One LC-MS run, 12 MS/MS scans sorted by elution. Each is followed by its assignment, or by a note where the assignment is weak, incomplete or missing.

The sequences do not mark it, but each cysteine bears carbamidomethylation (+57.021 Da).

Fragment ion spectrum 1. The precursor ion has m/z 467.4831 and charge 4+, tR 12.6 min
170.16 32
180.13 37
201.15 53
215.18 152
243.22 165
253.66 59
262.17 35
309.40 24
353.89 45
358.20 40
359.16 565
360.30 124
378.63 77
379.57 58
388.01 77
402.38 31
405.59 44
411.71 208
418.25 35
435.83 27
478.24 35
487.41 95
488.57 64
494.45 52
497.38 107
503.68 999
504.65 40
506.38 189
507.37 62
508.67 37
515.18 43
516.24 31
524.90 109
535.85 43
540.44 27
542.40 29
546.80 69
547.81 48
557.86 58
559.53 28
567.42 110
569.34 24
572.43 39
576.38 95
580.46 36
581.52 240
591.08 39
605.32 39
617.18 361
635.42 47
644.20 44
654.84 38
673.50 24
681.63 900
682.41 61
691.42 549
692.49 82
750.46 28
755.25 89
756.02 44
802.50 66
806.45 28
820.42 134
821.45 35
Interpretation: TKESSSHHPGIAEFPSR
P(correct): 0.99
Lower-ranked matches: n/a
Modifications: none; Chemical formula: C80H123N25O27; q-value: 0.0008; Organism: Homo sapiens; Order not fixed by the main ion series: T1-G10, F14-P15, S16-R17
What each peak is: y2 at 262.17 | y4 at 506.38 | y5 at 635.42 | b10^2+ at 524.90 | b11^2+ at 581.52 | b12^2+ at 617.18 | b12^3+ at 411.71 | b13^2+ at 681.63 | y3 or b3 at 359.16 | y9^2+ or b9-H2O^2+ at 487.41 | y14^3+ or b14^3+ at 503.68 | y14^2+ or b14^2+ at 755.25 | y4 isotope at 507.37

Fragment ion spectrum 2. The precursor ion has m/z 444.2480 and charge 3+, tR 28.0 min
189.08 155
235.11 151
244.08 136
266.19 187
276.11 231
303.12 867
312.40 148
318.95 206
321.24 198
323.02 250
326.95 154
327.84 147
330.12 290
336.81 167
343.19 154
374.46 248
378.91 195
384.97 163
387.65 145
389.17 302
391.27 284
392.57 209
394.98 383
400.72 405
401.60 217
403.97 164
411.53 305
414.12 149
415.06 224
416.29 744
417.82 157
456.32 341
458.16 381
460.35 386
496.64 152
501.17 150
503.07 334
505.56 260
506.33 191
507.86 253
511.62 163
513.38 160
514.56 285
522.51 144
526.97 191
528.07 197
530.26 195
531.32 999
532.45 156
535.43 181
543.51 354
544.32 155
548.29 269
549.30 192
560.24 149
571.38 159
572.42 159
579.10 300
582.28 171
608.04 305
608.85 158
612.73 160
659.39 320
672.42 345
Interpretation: KLTISEQN[+0.9840]IQR
P(correct): 0.98
Lower-ranked matches: n/a
Modifications: deamidation on N8; Chemical formula: C56H99N17O20; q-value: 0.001; Organism: Homo sapiens; Order not fixed by the main ion series: K1-T3
What each peak is: y2 at 303.12 | y3 at 416.29 | y4 at 531.32 | y5 at 659.39 | y6^2+ at 394.98 | b3 at 343.19 | b4 at 456.32 | b5 at 543.51 | b6 at 672.42 | b6^2+ at 336.81 | b7^2+ at 400.72 | b8^2+ at 458.16 | b10^2+ at 579.10 | y4 isotope at 532.45 | b5 isotope at 544.32

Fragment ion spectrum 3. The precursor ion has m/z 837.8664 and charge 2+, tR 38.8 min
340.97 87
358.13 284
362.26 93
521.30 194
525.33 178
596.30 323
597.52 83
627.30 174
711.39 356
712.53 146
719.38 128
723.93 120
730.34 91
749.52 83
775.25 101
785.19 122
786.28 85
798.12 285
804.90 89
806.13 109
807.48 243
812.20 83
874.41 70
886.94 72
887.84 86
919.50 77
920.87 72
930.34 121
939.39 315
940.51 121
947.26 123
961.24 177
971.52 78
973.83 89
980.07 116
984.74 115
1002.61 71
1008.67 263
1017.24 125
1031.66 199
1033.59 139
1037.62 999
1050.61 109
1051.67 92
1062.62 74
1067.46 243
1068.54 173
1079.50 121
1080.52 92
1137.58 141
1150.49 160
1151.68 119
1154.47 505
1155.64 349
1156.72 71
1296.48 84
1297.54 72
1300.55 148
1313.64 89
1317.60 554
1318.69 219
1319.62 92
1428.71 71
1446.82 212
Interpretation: NNEYSQDLDAYNTK
P(correct): 0.99
Lower-ranked matches: n/a
Modifications: none; Chemical formula: C70H103N19O29; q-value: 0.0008; Organism: Homo sapiens; Order not fixed by the main ion series: D7-L8, N12-K14
What each peak is: y3 at 362.26 | y4 at 525.33 | y5 at 596.30 | y6 at 711.39 | y8 at 939.39 | y9 at 1067.46 | y10 at 1154.47 | y11 at 1317.60 | y12 at 1446.82 | y12^2+ at 723.93 | b3 at 358.13 | b4 at 521.30 | b9 at 1079.50 | b10 at 1150.49 | b11 at 1313.64 | y7-NH3 at 807.48 | y10-NH3 at 1137.58 | y11-NH3 at 1300.55 | y12-H2O at 1428.71 | b3-NH3 at 340.97 | b6-NH3 at 719.38 | b9-NH3 at 1062.62 | b11-NH3 at 1296.48 | y6 isotope at 712.53 | y8 isotope at 940.51 | y9 isotope at 1068.54 | b9 isotope at 1080.52 | b10 isotope at 1151.68 | y10 isotope at 1155.64 | b11-NH3 isotope at 1297.54 | y11 isotope at 1318.69

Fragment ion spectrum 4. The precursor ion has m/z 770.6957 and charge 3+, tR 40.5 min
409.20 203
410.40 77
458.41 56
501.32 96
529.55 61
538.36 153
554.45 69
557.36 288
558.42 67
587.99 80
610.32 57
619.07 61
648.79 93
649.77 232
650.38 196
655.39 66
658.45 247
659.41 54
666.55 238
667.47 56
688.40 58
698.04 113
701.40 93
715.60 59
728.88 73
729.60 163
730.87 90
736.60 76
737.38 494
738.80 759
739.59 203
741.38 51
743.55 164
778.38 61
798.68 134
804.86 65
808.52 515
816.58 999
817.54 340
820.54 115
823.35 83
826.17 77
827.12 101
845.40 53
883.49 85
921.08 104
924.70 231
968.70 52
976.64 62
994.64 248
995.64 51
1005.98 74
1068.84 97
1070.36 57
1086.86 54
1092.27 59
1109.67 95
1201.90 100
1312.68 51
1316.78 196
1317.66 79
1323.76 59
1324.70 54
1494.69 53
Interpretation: [+27.9949]-RATTVTGTPCQDWAAQEPHR
P(correct): 0.85
Lower-ranked matches: n/a
Modifications: formylation on the N-terminus; Chemical formula: C96H148N32O33S; Organism: Homo sapiens; Order not fixed by the main ion series: R1-T4, P9-Q11, P18-H19
What each peak is: y3 at 409.20 | y4 at 538.36 | y5 at 666.55 | y6 at 737.38 | y7 at 808.52 | y8 at 994.64 | y9 at 1109.67 | y12 at 1494.69 | y13^2+ at 798.68 | y14^2+ at 827.12 | b4 at 458.41 | b5 at 557.36 | b6 at 658.45 | b7 at 715.60 | b8 at 816.58 | b11 at 1201.90 | b12 at 1316.78 | b15^2+ at 823.35 | b19^2+ at 1068.84 | y8-H2O at 976.64 | y17-H2O^2+ at 968.70 | y3 isotope at 410.40 | b5 isotope at 558.42 | b6 isotope at 659.41 | y5 isotope at 667.47 | b8 isotope at 817.54 | y8 isotope at 995.64 | b12 isotope at 1317.66

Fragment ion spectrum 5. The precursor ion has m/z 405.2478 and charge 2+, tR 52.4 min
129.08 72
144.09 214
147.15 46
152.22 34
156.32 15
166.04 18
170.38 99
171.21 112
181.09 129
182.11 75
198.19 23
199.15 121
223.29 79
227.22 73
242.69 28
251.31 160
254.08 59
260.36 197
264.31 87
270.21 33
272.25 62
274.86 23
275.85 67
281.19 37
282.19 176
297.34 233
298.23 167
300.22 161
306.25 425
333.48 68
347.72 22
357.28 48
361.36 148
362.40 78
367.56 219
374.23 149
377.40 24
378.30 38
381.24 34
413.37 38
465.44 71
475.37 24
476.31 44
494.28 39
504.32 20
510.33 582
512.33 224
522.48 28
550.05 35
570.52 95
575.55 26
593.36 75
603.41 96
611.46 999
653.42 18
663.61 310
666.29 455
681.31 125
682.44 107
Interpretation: [+27.9949]-GLTLHLK
P(correct): 0.65
Lower-ranked matches: n/a
What each peak is: y1 at 147.15 | y2 at 260.36 | y4 at 510.33 | y5 at 611.46 | y5^2+ at 306.25 | b2 at 199.15 | b3 at 300.22 | b4 at 413.37 | b6 at 663.61 | y5-H2O at 593.36 | b2-H2O at 181.09 | b3-H2O at 282.19 | a2 at 171.21 | a3 at 272.25

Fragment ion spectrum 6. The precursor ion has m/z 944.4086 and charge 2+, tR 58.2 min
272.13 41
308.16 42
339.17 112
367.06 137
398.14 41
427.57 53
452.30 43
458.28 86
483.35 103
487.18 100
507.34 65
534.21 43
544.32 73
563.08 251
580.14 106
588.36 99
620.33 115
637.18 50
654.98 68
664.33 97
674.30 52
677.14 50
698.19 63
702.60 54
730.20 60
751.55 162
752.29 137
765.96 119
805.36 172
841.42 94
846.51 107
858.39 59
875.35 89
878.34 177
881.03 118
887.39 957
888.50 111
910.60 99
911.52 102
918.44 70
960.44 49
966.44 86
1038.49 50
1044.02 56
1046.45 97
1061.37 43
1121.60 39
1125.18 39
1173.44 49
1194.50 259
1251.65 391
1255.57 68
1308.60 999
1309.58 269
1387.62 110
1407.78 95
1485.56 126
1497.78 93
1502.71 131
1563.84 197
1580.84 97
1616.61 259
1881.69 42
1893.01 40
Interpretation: NPDGD[-18.0106]VGGPWCYTTNPR
P(correct): 0.55
Lower-ranked matches: NPD[-18.0106]GDVGGPWCYTTNPR - 0.30
The fragments leave the site open.
Organism: Homo sapiens
What each peak is, assuming the first: y2 at 272.13 | y4 at 487.18 | y5 at 588.36 | y6 at 751.55 | y7 at 911.52 | y9 at 1194.50 | y10 at 1251.65 | y11 at 1308.60 | y11^2+ at 654.98 | y12 at 1407.78 | y16^2+ at 887.39 | b6 at 580.14 | b7 at 637.18 | b14 at 1502.71 | b15 at 1616.61 | b4-NH3 at 367.06 | b6-NH3 at 563.08 | b7-NH3 at 620.33 | b8-NH3 at 677.14 | b10-NH3 at 960.44 | b14-NH3 at 1485.56 | y11 isotope at 1309.58

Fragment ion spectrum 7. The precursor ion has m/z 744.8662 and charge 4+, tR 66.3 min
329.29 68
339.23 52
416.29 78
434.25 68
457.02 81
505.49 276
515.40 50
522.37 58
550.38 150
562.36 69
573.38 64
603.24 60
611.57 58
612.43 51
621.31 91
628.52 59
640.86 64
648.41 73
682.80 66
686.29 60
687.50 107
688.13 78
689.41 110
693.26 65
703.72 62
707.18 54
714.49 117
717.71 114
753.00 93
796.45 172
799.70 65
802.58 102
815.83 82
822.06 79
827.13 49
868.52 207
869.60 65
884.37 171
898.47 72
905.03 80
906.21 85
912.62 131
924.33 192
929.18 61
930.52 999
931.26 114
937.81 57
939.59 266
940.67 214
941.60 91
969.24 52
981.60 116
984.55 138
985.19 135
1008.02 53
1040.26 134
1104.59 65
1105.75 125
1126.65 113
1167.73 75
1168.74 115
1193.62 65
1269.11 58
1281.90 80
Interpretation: GMAD[-18.0106]QDGLKPTIDKPSEDSPPLEMLGPR
P(correct): 0.20
Lower-ranked matches: GMADQD[-18.0106]GLKPTIDKPSEDSPPLEMLGPR - 0.15
The fragments leave the site open.
What each peak is, assuming the first: y3 at 329.29 | y5 at 573.38 | y8 at 912.62 | y9^2+ at 505.49 | y13^2+ at 714.49 | y15^2+ at 827.13 | y16^2+ at 884.37 | y19^2+ at 1040.26 | y26^3+ at 930.52 | b9 at 898.47 | b19^2+ at 984.55

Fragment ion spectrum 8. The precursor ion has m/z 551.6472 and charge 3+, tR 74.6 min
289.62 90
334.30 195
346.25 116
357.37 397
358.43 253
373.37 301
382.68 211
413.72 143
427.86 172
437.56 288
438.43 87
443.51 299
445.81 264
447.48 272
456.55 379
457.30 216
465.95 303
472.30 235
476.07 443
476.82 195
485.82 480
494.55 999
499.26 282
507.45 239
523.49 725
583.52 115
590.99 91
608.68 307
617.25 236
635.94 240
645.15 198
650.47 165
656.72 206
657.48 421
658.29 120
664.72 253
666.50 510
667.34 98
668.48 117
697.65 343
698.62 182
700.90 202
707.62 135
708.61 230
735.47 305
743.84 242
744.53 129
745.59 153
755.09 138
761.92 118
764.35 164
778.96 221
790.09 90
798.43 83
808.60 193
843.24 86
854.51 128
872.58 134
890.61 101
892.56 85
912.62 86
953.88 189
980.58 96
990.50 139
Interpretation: PKPDDLPFSTVVPLK
P(correct): 0.99
Lower-ranked matches: n/a
Modifications: none; Chemical formula: C78H125N17O22; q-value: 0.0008; Organism: Homo sapiens; Order not fixed by the main ion series: P1-D4, D5-L6, F8-S9, T10-V11, L14-K15
What each peak is: y3 at 357.37 | y4 at 456.55 | y6 at 656.72 | y8 at 890.61 | y9^2+ at 494.55 | y11^2+ at 608.68 | b7^2+ at 382.68 | b13^2+ at 697.65 | b7-H2O^2+ at 373.37

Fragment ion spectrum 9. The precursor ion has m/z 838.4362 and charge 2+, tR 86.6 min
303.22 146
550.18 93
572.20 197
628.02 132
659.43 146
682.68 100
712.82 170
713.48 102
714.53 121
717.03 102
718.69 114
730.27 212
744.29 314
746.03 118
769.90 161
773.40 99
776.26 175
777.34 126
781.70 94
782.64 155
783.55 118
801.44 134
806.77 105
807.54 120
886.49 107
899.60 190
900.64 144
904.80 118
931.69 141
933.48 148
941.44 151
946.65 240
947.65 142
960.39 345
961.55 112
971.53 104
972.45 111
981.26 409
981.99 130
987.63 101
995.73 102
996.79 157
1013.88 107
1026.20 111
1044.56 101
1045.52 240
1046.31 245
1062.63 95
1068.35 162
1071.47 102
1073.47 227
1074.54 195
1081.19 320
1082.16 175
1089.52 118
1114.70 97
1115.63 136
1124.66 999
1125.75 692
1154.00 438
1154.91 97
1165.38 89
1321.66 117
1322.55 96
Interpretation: LLQTFLDDASPGDKR
P(correct): 0.90
Lower-ranked matches: n/a
Modifications: none; Chemical formula: C73H118N20O25; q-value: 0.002; Organism: Homo sapiens; Order not fixed by the main ion series: L1-Q3, T4-F5, P11-D13, K14-R15
What each peak is: y2 at 303.22 | y5 at 572.20 | y6 at 659.43 | y7 at 730.27 | y9 at 960.39 | y10 at 1073.47 | y12 at 1321.66 | y9 isotope at 961.55 | y10 isotope at 1074.54 | y12 isotope at 1322.55

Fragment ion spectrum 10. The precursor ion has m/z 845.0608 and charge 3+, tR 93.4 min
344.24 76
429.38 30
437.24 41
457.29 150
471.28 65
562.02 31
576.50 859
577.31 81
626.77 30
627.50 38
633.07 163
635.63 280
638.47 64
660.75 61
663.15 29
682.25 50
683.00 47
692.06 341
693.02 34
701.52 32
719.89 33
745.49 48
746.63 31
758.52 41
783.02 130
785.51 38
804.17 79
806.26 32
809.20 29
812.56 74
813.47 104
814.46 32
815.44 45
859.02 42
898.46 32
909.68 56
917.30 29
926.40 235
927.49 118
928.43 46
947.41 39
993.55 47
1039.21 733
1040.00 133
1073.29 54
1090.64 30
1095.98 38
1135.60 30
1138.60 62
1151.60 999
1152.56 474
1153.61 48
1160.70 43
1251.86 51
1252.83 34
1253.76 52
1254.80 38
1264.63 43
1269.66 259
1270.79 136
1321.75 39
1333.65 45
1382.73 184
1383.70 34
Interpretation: TLEIPGNSDPNMIPD[-18.0106]GDFNSYVR
P(correct): 0.20
Lower-ranked matches: TLEIPGNSDPNMIPDGD[-18.0106]FNSYVR - 0.20
The fragments leave the site open.
What each peak is, assuming the first: y3 at 437.24 | y5 at 638.47 | y6 at 785.51 | y10 at 1151.60 | y10^2+ at 576.50 | y11 at 1264.63 | y11^2+ at 633.07 | y14^2+ at 804.17 | y19^2+ at 1039.21 | b3 at 344.24 | b4 at 457.29 | b8 at 812.56 | b11 at 1138.60 | b12 at 1269.66 | b12^2+ at 635.63 | b13 at 1382.73 | b13^2+ at 692.06 | y10 isotope at 1152.56 | b12 isotope at 1270.79 | b13 isotope at 1383.70

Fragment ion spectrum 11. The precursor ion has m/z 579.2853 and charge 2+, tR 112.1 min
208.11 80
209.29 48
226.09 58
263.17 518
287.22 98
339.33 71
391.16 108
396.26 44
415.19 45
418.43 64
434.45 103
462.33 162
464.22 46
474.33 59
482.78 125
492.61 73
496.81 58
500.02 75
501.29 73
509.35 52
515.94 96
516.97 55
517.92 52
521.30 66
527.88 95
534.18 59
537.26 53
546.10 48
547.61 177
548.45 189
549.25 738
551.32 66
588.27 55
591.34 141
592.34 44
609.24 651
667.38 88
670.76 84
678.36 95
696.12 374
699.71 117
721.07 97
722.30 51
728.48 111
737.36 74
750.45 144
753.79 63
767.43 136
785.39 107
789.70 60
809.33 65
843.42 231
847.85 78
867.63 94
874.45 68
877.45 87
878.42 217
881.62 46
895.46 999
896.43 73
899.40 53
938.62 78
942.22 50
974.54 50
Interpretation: NSLFFSAQPF
P(correct): 0.99
Lower-ranked matches: n/a
Modifications: none; Chemical formula: C56H76N12O15; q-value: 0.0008; Organism: Homo sapiens; Order not fixed by the main ion series: N1-L3, S6-A7, P9-F10
What each peak is: y2 at 263.17 | y3 at 391.16 | y5 at 549.25 | y6 at 696.12 | y7 at 843.42 | b5 at 609.24 | b7 at 767.43 | b8 at 895.46 | y8-H2O at 938.62 | b5-H2O at 591.34 | b7-NH3 at 750.45 | b8-H2O at 877.45 | b8-NH3 at 878.42 | b9-H2O at 974.54 | a3 at 287.22 | y4 or b4 at 462.33 | b6-H2O or y6-H2O at 678.36 | b8 isotope at 896.43

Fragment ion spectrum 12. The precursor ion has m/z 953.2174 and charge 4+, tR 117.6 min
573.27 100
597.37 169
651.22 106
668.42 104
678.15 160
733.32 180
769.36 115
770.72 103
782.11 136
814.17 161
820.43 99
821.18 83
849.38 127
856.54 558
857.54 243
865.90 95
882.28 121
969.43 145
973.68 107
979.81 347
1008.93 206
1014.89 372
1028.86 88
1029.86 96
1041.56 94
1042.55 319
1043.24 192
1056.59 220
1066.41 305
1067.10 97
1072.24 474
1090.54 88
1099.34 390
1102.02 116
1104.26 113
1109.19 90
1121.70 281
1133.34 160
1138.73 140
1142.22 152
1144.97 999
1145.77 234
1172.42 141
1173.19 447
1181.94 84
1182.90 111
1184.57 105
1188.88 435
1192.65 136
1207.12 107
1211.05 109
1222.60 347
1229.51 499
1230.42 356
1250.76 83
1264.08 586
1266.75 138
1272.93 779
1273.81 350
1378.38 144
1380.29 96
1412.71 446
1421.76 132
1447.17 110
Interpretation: FATTFYQHLADSKNDN[+0.9840]DNIFLSPLSISTAFAMTK
P(correct): 0.25
Lower-ranked matches: FATTFYQHLADSKN[+0.9840]DNDNIFLSPLSISTAFAMTK - 0.25; FATTFYQHLADSKNDNDN[+0.9840]IFLSPLSISTAFAMTK - 0.20; FATTFYQ[+0.9840]HLADSKNDNDNIFLSPLSISTAFAMTK - 0.10
The fragments leave the site open.
Organism: Homo sapiens
What each peak is, assuming the first: y5 at 597.37 | y6 at 668.42 | y7 at 769.36 | y8 at 856.54 | y9 at 969.43 | y10 at 1056.59 | y12 at 1266.75 | b18^2+ at 1042.55 | b19^2+ at 1099.34 | b21^2+ at 1229.51 | b22^2+ at 1272.93 | b27^3+ at 1014.89 | b29^3+ at 1072.24 | b31^3+ at 1144.97 | y8 isotope at 857.54

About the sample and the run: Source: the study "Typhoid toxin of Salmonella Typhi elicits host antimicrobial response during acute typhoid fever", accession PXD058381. The biological source of the sample is Homo sapiens. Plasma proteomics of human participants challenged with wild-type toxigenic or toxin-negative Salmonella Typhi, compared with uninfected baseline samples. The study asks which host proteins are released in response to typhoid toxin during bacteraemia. Sample conditions: material: blood plasma, immunodepleted of 14 abundant proteins. The digesting enzyme was trypsin. Instrument and fragmentation method: LTQ Orbitrap Elite, CID. Fragment masses are of low resolution, good to about 0.5 m/z.